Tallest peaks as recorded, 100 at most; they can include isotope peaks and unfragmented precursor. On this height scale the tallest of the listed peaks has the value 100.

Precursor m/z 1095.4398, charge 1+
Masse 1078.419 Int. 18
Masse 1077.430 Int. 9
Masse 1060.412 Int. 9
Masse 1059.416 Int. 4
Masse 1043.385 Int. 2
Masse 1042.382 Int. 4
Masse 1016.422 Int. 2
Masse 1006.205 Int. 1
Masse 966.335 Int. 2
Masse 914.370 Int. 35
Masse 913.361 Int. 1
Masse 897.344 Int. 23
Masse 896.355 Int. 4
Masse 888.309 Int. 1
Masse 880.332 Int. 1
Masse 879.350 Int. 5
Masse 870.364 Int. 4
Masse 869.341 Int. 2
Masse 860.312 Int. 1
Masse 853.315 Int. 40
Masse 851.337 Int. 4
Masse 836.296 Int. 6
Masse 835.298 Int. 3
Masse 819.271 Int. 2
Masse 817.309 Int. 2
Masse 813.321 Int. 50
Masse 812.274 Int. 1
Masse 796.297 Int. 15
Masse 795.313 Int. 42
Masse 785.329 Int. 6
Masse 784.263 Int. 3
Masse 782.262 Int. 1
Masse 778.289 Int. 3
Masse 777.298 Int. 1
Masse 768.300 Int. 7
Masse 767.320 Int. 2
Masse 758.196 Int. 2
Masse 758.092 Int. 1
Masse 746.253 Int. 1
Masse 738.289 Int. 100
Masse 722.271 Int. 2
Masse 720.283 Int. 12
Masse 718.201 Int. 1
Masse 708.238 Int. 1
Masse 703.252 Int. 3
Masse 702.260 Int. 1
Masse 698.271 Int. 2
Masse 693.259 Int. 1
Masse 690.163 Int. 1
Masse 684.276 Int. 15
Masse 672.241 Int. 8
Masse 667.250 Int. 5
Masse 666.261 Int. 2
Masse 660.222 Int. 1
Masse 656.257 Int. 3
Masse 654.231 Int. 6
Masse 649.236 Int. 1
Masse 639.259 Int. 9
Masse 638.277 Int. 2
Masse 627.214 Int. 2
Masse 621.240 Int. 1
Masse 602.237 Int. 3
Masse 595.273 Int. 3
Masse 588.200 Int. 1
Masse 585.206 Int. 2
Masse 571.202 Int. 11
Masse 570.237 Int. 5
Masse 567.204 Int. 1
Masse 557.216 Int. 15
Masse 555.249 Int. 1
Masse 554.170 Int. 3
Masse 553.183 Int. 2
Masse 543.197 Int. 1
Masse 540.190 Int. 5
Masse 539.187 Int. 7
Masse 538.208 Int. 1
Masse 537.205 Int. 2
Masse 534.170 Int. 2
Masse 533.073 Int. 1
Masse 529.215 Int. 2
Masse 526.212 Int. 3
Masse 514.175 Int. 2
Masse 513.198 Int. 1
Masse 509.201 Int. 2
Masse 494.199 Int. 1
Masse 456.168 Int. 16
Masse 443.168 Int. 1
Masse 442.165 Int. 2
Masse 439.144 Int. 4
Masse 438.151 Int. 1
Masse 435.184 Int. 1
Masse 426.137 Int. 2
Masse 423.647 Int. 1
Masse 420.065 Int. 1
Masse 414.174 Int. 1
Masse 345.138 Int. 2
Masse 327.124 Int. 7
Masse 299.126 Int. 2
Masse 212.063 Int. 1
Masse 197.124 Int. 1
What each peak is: 526.212 -> y4 | 738.289 -> y6 | 853.315 -> y7 | 570.237 -> b5 | 684.276 -> b6 | 813.321 -> b7 | 914.370 -> b8 | 720.283 -> y6-H2O | 835.298 -> y7-H2O | 836.296 -> y7-NH3 | 667.250 -> b6-NH3 | 795.313 -> b7-H2O | 796.297 -> b7-NH3 | 896.355 -> b8-H2O | 897.344 -> b8-NH3 | 785.329 -> a7 | 1077.430 -> precursor-H2O | 1078.419 -> precursor-NH3 | 327.124 -> internal PDN | 345.138 -> internal NET | 456.168 -> internal PDNE | 557.216 -> internal PDNET
Best match: ELDPDNETY - confident
Precursor mass error: -7.2 ppm; Matched intensity: 69%; Cleavages seen: 6 of 8; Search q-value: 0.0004; From protein: Small glutamine-rich tetratricopeptide repeat-containing protein alpha (SGTA, O43765); Residues: 187-195; Observed mass: 1094.433 Da; Order not fixed by the main ion series: E1-L2, P4-D5

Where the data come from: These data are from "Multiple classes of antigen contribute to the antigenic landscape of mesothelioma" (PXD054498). The specimen is from Homo sapiens. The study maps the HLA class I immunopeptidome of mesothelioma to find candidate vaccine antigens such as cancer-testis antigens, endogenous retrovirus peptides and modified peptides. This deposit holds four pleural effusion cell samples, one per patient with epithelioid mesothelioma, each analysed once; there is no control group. Experimental condition: material: pleural effusion cells; clinical group: epithelioid malignant pleural mesothelioma; extract: HLA class I peptides (W6/32 immunoprecipitation). No protease digestion was performed before the peptides were measured. Acquisition instrument: Bruker Daltonics timsTOF series.